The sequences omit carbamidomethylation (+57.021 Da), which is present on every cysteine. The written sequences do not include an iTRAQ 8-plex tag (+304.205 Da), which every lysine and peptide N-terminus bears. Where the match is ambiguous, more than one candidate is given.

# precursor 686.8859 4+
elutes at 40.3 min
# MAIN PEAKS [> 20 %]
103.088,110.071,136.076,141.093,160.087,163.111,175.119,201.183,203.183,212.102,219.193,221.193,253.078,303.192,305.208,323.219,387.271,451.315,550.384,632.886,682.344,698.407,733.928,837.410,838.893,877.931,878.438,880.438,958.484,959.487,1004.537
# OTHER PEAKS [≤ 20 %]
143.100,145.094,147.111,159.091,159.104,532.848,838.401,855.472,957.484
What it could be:
1) KLVDEAMAQN(deam)NEELVK | leaning, 65%
2) KLVDEAMAQ(deam)NNEELVK | doubtful, 10%
3) KLVDEAMAQNN(deam)EELVK | doubtful, 10%
4) something else | doubtful, 15%
The peaks do not settle the modification site.
Protein: serine--tRNA ligase (C7M84_022485, A0A423U6I5)
Location: 108-123
Measured neutral mass: 2743.514 Da
Ion assignments under the best match: 451.315 -> y1; 632.886 -> b6²⁺; 550.384 -> y2; 698.407 -> b7²⁺; 733.928 -> b8²⁺; 532.848 -> b4²⁺; 855.472 -> b10²⁺

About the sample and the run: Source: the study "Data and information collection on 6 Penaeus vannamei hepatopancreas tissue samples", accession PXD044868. The material is from Penaeus vannamei. Sample details: material: hepatopancreas; treatment: white spot syndrome virus infection; time: 12 h post infection. The proteins had been digested by trypsin. Instrument: Q Exactive HF.